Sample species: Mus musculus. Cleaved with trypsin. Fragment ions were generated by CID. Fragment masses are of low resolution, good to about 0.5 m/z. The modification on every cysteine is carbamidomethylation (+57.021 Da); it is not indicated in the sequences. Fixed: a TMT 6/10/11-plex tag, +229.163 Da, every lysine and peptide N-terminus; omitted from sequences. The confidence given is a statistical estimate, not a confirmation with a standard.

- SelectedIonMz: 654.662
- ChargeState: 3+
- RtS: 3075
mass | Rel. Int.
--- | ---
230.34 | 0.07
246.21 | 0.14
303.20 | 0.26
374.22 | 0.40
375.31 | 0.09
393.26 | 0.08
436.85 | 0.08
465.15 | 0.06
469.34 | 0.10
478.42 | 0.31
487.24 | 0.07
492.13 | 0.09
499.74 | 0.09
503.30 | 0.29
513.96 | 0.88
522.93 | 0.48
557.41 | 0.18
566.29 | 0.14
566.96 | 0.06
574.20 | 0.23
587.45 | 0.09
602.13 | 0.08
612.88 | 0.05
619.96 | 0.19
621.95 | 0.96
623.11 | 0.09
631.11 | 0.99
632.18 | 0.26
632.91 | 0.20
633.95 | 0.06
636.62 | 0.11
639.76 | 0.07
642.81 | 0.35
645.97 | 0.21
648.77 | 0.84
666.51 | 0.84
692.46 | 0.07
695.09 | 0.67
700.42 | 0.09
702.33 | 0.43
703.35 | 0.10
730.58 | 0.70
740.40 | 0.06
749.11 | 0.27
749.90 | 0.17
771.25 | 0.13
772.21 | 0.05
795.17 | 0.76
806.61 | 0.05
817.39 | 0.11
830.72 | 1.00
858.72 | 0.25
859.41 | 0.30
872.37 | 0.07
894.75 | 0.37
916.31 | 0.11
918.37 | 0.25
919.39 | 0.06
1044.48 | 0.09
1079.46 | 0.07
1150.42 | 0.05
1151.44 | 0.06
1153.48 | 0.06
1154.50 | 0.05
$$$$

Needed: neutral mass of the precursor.
The value is 1960.964 Da, the product of (m/z − 1.00728) and 3.

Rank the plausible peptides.
  AEAGAAATTASEAGAEAGAR | 0.99

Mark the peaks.
830.72 -> b17 2+, 631.11 -> y7 or b12 2+, 621.95 -> b12-H2O 2+, 513.96 -> b10-H2O 2+, 666.51 -> b13 2+, 648.77 -> precursor-H2O 3+, 795.17 -> b16 2+, 730.58 -> b15 2+, 695.09 -> b14 2+, 522.93 -> b10 2+, 702.33 -> y8, 374.22 -> y4, 894.75 -> b19 2+, 859.41 -> b18 2+, 503.30 -> y5, 303.20 -> y3, 918.37 -> y10, 574.20 -> y6, 557.41 -> b11-H2O 2+ or y6-NH3, 566.29 -> b11 2+, 246.21 -> y2, 771.25 -> b7, 703.35 -> y8 isotope, 587.45 -> y13-H2O 2+, 1044.48 -> b10, 700.42 -> b6, 375.31 -> y4 isotope, 872.37 -> b8, 919.39 -> y10 isotope, 772.21 -> b7 isotope

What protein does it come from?
Armadillo repeat containing, X-linked 4 (Armcx4, E9PWM3), residues 1707 to 1726.

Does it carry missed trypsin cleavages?
Zero.